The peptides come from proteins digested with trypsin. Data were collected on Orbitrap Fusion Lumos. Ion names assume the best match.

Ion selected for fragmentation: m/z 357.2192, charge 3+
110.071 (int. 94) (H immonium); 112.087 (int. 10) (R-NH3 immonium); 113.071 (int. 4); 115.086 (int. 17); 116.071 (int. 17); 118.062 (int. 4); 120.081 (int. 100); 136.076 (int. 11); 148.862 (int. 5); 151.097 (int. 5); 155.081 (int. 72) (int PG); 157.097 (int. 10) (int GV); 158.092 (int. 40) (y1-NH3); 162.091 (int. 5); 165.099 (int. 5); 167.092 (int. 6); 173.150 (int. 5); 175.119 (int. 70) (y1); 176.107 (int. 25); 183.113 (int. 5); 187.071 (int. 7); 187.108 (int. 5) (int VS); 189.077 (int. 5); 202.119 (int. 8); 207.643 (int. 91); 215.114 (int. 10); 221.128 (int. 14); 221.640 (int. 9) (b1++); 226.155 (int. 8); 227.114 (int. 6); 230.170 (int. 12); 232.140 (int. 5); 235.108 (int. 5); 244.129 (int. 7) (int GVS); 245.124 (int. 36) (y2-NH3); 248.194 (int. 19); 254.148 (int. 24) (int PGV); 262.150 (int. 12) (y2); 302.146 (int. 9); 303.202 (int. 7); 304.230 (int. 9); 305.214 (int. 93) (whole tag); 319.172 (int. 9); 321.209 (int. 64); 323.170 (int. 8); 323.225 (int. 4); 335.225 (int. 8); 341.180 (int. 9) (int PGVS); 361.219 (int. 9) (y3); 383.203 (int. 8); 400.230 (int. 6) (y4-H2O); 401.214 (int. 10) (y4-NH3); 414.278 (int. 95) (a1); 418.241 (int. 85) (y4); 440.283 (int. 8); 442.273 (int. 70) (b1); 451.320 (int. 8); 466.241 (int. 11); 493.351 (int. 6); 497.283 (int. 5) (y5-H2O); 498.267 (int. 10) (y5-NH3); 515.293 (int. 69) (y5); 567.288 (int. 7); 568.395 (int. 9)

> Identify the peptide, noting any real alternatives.
[+304.2071]-HLPGVSR
Confidence: 99%

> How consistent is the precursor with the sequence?
The mass error is -0.7 ppm, as the calculated m/z is 357.2194.

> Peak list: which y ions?
y1, y2, y3, y4 and y5.

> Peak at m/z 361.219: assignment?
Ion: y3. m/z: 361.219. Corresponds to the last 3 residues (VSR), charge 1+.